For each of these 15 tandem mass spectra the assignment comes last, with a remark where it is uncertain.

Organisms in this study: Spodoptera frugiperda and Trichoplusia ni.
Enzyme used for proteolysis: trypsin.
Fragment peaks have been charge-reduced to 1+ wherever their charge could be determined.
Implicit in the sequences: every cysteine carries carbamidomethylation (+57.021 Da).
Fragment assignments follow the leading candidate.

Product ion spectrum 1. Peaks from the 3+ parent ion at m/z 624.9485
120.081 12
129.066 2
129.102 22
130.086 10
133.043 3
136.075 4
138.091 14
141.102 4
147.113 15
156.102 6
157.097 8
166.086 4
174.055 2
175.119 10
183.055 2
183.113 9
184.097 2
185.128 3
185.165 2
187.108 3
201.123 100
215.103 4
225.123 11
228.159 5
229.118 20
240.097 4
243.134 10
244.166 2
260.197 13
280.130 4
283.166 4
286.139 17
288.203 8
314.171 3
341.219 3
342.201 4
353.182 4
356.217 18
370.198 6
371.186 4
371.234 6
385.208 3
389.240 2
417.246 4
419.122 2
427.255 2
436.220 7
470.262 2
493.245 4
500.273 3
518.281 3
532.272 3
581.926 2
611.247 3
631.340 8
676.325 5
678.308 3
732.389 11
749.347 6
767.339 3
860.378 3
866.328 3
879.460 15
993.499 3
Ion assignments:
y1 +K 147.113
y2 +L 260.197
y3 +E 389.240
y4 +E 518.281
y5 +C 678.308
y6 +A 749.347
b2 +DL 229.118
b3 +G 286.139
b4 +V 385.208
y1-H2O 129.102
y1-NH3 130.086
y4-H2O 500.273
y7-H2O 860.378
a2 201.123
int GV 157.097
int EL-H2O 225.123
int EL 243.134
int CEE 419.122
immonium C(cam) 133.043
Rank 1: DLGVVDVLCEACEELK + an aluminium ion in place of three protons (+23.958 Da) (site open) [90%]

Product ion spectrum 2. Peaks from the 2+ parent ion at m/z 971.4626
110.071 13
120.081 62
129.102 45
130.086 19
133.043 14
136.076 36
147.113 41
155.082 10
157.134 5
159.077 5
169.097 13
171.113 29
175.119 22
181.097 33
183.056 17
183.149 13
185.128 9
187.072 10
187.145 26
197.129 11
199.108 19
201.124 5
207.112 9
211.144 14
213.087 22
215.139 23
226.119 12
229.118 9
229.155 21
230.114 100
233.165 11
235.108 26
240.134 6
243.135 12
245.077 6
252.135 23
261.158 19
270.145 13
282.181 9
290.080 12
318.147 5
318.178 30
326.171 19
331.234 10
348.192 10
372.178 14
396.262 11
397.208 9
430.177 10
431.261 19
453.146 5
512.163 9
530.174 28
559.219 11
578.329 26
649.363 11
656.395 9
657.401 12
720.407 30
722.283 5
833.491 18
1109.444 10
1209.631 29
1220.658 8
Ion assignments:
y1 +K 147.113
y2 +N 261.158
y3 +G 318.178
y4 +I 431.261
y5 +F 578.329
y6 +A 649.363
y7 +A 720.407
y8 +I 833.491
y11 +CNI 1220.658
b2 +PT 199.108
b3 +A 270.145
b4 +C 430.177
b5 +E 559.219
b6 +Y 722.283
b9 +CNI 1109.444
y1-H2O 129.102
y1-NH3 130.086
b2-H2O 181.097
b3-H2O 252.135
a2 171.113
int IA-CO 157.134
int IA 185.128
int CE 290.080
int CEY 453.146
immonium F 120.081
immonium C(cam) 133.043
immonium Y 136.076
Rank 1: PTACEYCNIIAAFIGNK [99%]

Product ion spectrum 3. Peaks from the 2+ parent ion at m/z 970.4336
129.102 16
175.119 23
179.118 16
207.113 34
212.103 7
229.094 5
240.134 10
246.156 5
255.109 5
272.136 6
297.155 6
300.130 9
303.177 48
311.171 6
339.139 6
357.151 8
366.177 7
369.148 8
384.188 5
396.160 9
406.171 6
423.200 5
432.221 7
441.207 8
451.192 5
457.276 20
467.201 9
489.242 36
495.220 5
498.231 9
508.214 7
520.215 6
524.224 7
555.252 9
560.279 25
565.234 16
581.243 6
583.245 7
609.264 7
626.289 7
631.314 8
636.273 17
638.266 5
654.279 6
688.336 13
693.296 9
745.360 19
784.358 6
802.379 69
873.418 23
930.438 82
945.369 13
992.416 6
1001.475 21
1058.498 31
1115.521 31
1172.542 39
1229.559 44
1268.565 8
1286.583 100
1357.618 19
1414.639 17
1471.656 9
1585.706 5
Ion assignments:
y1 +R 175.119
y2 +A 246.156
y3 +G 303.177
y4 +E 432.221
y5 +G 489.242
y6 +A 560.279
y7 +A 631.314
y8 +G 688.336
y9 +G 745.360
y10 +G 802.379
y11 +A 873.418
y12 +G 930.438
y13 +A 1001.475
y14 +G 1058.498
y15 +G 1115.521
y16 +G 1172.542
y17 +G 1229.559
y18 +G 1286.583
y19 +A 1357.618
y20 +G 1414.639
y21 +G 1471.656
y23 +GG 1585.706
b8 583.245
b9 +A 654.279
y18-H2O 1268.565
b6-H2O 451.192
b7-H2O 508.214
b8-H2O 565.234
b9-H2O 636.273
b10-H2O 693.296
b15-H2O 992.416
a3 240.134
a8 555.252
a9 626.289
int GGGG 229.094
Rank 1: N[Ammonia-loss]GLSGGGGAGGGGGAGAGGGAAGEGAR [70%] or other [30%]

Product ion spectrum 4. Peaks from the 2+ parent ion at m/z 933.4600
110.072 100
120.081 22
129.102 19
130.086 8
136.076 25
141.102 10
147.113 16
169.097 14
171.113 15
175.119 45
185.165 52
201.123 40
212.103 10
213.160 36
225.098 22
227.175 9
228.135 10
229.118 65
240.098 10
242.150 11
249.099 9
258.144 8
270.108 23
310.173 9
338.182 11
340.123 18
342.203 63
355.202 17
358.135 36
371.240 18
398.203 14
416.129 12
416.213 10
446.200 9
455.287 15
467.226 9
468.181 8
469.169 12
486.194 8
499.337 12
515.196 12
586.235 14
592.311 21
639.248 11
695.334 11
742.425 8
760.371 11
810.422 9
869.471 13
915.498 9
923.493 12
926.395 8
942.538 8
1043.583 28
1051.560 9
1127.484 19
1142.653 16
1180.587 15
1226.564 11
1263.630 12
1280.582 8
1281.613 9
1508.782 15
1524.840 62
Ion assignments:
y3 +HSD 358.135
y4 +Q 486.194
y11 1280.582
b2 +DL 229.118
b3 +L 342.203
b4 +L 455.287
b7 +MSH 810.422
b8 +L 923.493
b9 +Q 1051.560
b10 +E 1180.587
b13 +TVQ 1508.782
y3-H2O 340.123
y4-H2O 468.181
y4-NH3 469.169
y8-NH3 926.395
b11-H2O 1263.630
a2 201.123
int SHL 338.182
immonium H 110.072
Rank 1: DLLLMSHLQETVQHSD [99%]

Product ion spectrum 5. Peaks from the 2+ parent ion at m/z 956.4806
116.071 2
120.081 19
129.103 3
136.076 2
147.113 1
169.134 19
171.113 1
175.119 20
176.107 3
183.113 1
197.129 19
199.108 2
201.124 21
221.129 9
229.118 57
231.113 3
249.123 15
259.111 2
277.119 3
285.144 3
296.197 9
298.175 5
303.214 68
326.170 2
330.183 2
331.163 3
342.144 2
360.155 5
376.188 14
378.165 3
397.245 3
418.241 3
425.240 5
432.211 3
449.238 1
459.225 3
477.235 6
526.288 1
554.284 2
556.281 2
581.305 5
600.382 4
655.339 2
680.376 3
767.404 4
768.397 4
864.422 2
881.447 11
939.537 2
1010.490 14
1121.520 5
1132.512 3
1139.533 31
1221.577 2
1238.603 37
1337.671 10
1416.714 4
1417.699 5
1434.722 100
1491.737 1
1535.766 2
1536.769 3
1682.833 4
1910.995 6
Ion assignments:
y1 +R 175.119
y2 +K 303.214
y3 +D 418.241
y4 +Y 581.305
y5 +V 680.376
y6 +S 767.404
y7 +N 881.447
y8 +E 1010.490
y9 +E 1139.533
y10 +V 1238.603
y11 +V 1337.671
y12 +P 1434.722
y13 +T 1535.766
y14 +F 1682.833
b2 +VE 229.118
b3 +F 376.188
b4 +T 477.235
y7-NH3 864.422
y9-H2O 1121.520
y10-NH3 1221.577
y12-H2O 1416.714
y12-NH3 1417.699
b4-H2O 459.225
b5-H2O 556.281
b6-H2O 655.339
a2 201.124
a4 449.238
int PV-CO 169.134
int TP-CO 171.113
int PV 197.129
int TP 199.108
int FT-CO 221.129
int FT-H2O 231.113
int FT 249.123
int EF 277.119
int PVV 296.197
int TPV 298.175
int EFT-H2O 360.155
int EFT 378.165
int TPVV 397.245
int PVVE 425.240
int PVVEE 554.284
immonium F 120.081
immonium Y 136.076
y13 isotope 1536.769
Rank 1: VEFTPVVEENSVYDKR via the M+1 peak [99%]

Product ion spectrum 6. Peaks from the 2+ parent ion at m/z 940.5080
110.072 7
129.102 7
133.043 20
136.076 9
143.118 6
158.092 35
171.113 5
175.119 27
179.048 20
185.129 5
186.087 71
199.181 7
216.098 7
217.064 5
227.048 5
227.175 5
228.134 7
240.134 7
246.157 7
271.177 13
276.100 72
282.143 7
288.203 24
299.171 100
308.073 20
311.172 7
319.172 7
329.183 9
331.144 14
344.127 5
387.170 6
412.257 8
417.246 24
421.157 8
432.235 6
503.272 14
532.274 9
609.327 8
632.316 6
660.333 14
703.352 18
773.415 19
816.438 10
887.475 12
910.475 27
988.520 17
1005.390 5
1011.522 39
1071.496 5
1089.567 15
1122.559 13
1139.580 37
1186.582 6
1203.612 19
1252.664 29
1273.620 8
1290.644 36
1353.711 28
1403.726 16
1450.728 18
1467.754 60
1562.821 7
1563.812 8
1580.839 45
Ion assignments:
y1 +R 175.119
y2 +I 288.203
y3 +E 417.246
y4 +D 532.274
y5 +Q 660.333
y6 +L 773.415
y7 +H 910.475
y8 +T 1011.522
y9 +Q 1139.580
y10 +L 1252.664
y11 +T 1353.711
y12 +N 1467.754
y13 +I 1580.839
b2 +NA 186.087
b3 +I 299.171
b4 +I 412.257
y9-NH3 1122.559
y12-NH3 1450.728
y13-H2O 1562.821
y13-NH3 1563.812
b3-NH3 282.143
b10-NH3 1089.567
a2 158.092
a3 271.177
int AI 185.129
int II-CO 199.181
int NT 216.098
int II 227.175
int IN 228.134
int INT-H2O 311.172
int INT 329.183
immonium H 110.072
Rank 1: NAIINTLQTHLQDEIR via the M+1 peak [99%]

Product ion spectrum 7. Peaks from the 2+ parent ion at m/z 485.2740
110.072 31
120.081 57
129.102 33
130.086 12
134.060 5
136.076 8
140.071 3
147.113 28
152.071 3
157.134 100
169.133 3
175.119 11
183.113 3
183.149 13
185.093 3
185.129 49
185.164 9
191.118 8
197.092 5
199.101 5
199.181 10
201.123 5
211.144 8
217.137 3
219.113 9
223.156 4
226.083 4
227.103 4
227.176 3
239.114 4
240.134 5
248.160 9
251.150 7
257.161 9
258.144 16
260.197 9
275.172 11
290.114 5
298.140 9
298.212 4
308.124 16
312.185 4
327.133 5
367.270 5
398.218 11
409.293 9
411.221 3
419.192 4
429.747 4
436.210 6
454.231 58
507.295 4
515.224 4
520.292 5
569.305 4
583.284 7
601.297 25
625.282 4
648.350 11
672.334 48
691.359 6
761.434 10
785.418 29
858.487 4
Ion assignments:
y1 +K 147.113
y5 601.297
y6 +A 672.334
y7 +L 785.418
b2 +AI 185.129
b3 +L 298.212
y1-H2O 129.102
y1-NH3 130.086
a2 157.134
Rank 1: AILAM[Dioxidation]PPPK [75%] or other [25%]

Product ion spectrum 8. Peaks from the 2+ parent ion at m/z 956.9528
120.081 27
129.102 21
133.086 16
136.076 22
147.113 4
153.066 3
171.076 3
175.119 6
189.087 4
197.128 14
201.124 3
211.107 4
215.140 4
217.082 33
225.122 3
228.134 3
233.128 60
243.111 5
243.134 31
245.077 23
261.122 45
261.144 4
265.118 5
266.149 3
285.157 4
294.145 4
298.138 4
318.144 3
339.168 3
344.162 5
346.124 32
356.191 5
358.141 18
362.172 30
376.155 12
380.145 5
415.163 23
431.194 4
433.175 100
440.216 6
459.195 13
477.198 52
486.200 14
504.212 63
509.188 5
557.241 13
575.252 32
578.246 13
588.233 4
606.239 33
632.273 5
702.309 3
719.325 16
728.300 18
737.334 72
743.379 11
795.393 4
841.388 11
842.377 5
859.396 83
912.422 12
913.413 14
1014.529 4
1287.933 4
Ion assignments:
y2 +EL 261.144
y6 737.334
b3 +[Formyl]-LSM[Oxidation] 376.155
b4 +G 433.175
b5 +A 504.212
b6 +A 575.252
b7 +G 632.273
b9 +NL 859.396
y2-H2O 243.134
y6-H2O 719.325
b2-H2O 211.107
b3-H2O 358.141
b4-H2O 415.163
b5-CH4SO 440.216
b5-H2O 486.200
b6-H2O 557.241
b8-H2O 728.300
b9-CH4SO 795.393
b9-H2O 841.388
b9-NH3 842.377
b10-H2O 912.422
b10-NH3 913.413
a2 201.124
int TD-CO 189.087
int VP 197.128
int TD 217.082
int NL 228.134
int PY-CO 233.128
int AGN 243.111
int DE 245.077
int PY 261.122
int YT 265.118
int GNL 285.157
int PYT-H2O 344.162
int TDE 346.124
int AGNL 356.191
int PYT 362.172
int YTD 380.145
int PYTD 477.198
int YTDE 509.188
int PYTDE 606.239
immonium F 120.081
immonium Y 136.076
Rank 1: [Formyl]-LSM[Oxidation]GAAGNLAFVPYTDEL [40%] or other [60%]

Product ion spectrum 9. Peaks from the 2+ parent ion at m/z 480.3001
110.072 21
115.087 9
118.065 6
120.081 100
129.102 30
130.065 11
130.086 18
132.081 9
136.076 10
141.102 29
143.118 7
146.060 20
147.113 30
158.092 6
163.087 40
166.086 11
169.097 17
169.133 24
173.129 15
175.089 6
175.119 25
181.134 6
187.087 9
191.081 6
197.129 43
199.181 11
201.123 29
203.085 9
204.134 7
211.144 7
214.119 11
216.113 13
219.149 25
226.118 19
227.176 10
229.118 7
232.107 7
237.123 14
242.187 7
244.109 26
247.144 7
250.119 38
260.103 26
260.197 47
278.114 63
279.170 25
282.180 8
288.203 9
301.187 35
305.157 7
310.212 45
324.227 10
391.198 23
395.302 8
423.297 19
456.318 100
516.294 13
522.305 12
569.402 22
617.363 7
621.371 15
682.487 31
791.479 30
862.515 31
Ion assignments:
y1 +K 147.113
y2 +L 260.197
y4 +PV 456.318
y5 +L 569.402
y6 +L 682.487
b2 +SW[Trp->Kynurenin] 278.114
b3 +L 391.198
y1-H2O 129.102
y1-NH3 130.086
y2-H2O 242.187
b2-H2O 260.103
a2 250.119
int LPV 310.212
int LLP 324.227
int LLPV 423.297
Rank 1: SW[Trp->Kynurenin]LLPVLK [90%]

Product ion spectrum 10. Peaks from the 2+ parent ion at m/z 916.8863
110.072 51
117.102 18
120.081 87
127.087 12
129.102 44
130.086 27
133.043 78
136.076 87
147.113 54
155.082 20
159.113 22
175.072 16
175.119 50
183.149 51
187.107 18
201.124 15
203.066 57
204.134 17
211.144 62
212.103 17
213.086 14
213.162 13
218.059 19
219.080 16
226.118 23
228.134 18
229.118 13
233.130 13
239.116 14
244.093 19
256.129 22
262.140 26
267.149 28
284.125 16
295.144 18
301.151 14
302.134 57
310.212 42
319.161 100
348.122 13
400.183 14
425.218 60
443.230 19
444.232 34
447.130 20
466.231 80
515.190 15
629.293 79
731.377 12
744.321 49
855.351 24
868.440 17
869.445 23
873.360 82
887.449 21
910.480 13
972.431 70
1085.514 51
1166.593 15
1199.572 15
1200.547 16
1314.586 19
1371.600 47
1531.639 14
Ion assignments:
y1 +K 147.113
y2 +D 262.140
y3 +G 319.161
y4 +F 466.231
y5 +Y 629.293
y6 +D 744.321
y7 +E 873.360
y8 +V 972.431
y9 +L 1085.514
y10 +N[Deamidated] 1200.547
y11 +N 1314.586
y12 +G 1371.600
y13 +C 1531.639
b2 +SD 203.066
b3 +V 302.134
y1-H2O 129.102
y1-NH3 130.086
y3-H2O 301.151
y7-H2O 855.351
b3-H2O 284.125
a2 175.072
int N[Deamidated]L-CO 201.124
int LV 213.162
int CG 218.059
int N[Deamidated]L 229.118
int GNN[Deamidated]L 400.183
int CGNN[Deamidated] 447.130
immonium F 120.081
immonium C(cam) 133.043
immonium Y 136.076
Rank 1: SDVCGNN[Deamidated]LVEDYFGDK [70%] or SDVCGN[Deamidated]NLVEDYFGDK [30%]
Too few site-determining ions to place the modification firmly.

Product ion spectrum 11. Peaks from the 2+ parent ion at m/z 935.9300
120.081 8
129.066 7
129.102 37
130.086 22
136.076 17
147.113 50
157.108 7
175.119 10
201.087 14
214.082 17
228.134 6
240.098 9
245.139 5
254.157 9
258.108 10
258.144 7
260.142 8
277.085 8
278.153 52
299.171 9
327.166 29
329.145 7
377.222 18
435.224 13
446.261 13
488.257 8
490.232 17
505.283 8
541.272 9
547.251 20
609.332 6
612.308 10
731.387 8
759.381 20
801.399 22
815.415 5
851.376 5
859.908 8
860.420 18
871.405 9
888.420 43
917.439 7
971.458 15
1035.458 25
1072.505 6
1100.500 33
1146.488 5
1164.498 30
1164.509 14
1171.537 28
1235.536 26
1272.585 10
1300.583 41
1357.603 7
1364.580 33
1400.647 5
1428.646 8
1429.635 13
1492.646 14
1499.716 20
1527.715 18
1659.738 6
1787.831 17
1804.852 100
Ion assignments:
y1 +K 147.113
y2 +M 278.153
y3 +V 377.222
y4 +Q 505.283
b5 541.272
b6 +A 612.308
b7 +F 759.381
b8 +E 888.420
b9 +M[Oxidation] 1035.458
b10 +E 1164.498
b11 +A 1235.536
b12 +E 1364.580
b13 +Q 1492.646
y1-H2O 129.102
y1-NH3 130.086
y2-H2O 260.142
y4-NH3 488.257
y8-CH4SO 917.439
b9-CH4SO 971.458
b10-CH4SO 1100.500
b10-H2O 1146.488
b11-CH4SO 1171.537
b12-CH4SO 1300.583
b13-CH4SO 1428.646
b14-CH4SO 1527.715
a7 731.387
a8 860.420
int AEQ 329.145
immonium F 120.081
Rank 1: RPASEAFEM[Oxidation]EAEQVMK via the M+2 peak [99%]

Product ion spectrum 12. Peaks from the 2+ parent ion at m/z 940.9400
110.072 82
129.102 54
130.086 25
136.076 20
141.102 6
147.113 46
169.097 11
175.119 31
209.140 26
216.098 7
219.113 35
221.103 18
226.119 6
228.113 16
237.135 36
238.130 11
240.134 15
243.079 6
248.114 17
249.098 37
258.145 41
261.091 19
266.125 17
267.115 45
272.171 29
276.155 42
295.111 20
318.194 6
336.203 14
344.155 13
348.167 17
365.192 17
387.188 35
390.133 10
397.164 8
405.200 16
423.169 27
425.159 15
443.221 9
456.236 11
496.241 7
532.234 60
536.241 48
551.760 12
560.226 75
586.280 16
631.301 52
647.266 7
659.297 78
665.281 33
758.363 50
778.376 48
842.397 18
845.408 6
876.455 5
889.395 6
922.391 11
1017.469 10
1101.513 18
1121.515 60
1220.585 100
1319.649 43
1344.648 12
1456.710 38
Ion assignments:
y1 +K 147.113
y2 +E 276.155
y3 +E 405.200
y4 +M 536.241
y5 +E 665.281
y9 1121.515
y10 +V 1220.585
y11 +V 1319.649
y12 +H 1456.710
b2 +YM 295.111
b3 +Q 423.169
b4 +H 560.226
b5 +V 659.297
b6 +V 758.363
b9 +SQQ 1101.513
y1-H2O 129.102
y1-NH3 130.086
y2-H2O 258.145
y3-H2O 387.188
y5-H2O 647.266
y7-NH3 889.395
a2 267.115
a4 532.234
a5 631.301
int HV-CO 209.140
int SQ 216.098
int HV 237.135
int QH-CO 238.130
int EM-H2O 243.079
int EM 261.091
int QH 266.125
int HVV 336.203
int SQQ 344.155
int QHV 365.192
int EME 390.133
int MQH 397.164
int VSQQ 443.221
immonium H 110.072
immonium Y 136.076
Rank 1: YMQHVVSQQLEMEEK via the M+2 peak [99%]

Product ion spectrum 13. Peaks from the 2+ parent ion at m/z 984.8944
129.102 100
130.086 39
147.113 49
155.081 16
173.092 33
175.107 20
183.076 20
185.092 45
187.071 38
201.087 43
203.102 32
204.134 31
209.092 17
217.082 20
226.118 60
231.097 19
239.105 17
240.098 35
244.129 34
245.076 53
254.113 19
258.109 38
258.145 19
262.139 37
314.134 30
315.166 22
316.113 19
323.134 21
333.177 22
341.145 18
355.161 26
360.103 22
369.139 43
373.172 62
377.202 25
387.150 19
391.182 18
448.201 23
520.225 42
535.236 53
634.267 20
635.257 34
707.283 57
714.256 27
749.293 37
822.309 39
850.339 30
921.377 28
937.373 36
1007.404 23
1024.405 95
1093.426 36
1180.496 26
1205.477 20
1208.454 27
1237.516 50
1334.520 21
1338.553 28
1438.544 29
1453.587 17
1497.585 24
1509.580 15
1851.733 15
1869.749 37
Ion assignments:
y1 +K 147.113
y2 +D 262.139
y3 +E 391.182
y4 +E 520.225
y5 +N[Deamidated] 635.257
y6 +N 749.293
y7 +T 850.339
y8 +S 937.373
y9 +S 1024.405
y11 +GV 1180.496
y12 +G 1237.516
y13 +T 1338.553
y14 +D 1453.587
b2 +EA 201.087
b4 +AD 387.150
b14 1334.520
y1-H2O 129.102
y1-NH3 130.086
y3-H2O 373.172
b2-H2O 183.076
b3-H2O 254.113
b4-H2O 369.139
b7-H2O 714.256
a2 173.092
a3 244.129
int AD 187.071
int DT 217.082
int DE 245.076
int AAD 258.109
int TGGV 315.166
int ADE 316.113
int DED 360.103
Rank 1: EAADEDTGGVSSTNN[Deamidated]EEDK [50%] or EAADEDTGGVSSTN[Deamidated]NEEDK [45%]
Too few site-determining ions to place the modification firmly.

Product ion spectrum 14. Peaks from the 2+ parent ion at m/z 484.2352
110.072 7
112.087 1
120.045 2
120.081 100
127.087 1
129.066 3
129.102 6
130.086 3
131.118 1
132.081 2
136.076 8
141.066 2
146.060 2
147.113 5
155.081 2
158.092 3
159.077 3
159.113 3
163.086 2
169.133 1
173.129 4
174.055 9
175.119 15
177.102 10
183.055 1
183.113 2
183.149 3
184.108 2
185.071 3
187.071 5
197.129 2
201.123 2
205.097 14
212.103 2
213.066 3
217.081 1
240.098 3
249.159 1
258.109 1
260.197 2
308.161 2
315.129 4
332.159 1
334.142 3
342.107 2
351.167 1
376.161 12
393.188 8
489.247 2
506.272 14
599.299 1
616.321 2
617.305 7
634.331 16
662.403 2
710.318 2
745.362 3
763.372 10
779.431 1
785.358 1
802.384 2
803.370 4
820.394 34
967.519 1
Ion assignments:
y1 +R 175.119
y2 +W[Dioxidation] 393.188
y3 +L 506.272
y4 +Q 634.331
y5 +E 763.372
y6 +G 820.394
b2 +FG 205.097
b3 +E 334.142
y1-NH3 158.092
y2-NH3 376.161
y3-NH3 489.247
y4-H2O 616.321
y4-NH3 617.305
y5-H2O 745.362
y6-H2O 802.384
y6-NH3 803.370
a2 177.102
int GE-CO 159.077
int GE 187.071
int EQ-H2O 240.098
int EQ 258.109
int GEQ 315.129
int LW[Dioxidation] 332.159
immonium R-NH3 112.087
immonium F 120.081
Rank 1: FGEQLW[Dioxidation]R [90%]

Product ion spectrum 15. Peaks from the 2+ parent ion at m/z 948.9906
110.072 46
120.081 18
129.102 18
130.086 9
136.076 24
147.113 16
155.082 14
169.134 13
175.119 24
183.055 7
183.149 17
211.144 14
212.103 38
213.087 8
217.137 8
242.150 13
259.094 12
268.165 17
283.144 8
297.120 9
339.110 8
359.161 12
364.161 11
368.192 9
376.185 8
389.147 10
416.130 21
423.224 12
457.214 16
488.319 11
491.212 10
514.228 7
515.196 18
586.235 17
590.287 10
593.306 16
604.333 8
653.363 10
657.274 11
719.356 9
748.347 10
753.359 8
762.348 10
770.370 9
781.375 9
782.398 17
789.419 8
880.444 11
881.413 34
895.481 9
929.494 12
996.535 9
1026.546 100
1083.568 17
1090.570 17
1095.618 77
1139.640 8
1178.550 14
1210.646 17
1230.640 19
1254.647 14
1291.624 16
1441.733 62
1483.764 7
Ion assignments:
y1 +K 147.113
y5 604.333
y6 +D 719.356
y8 +PI 929.494
y9 +P 1026.546
y10 +L 1139.640
y11 +D 1254.647
y1-H2O 129.102
y1-NH3 130.086
y14-H2O++ 789.419
a2 217.137
Rank 1: LMGPLMDLPPIDQTEVK [90%]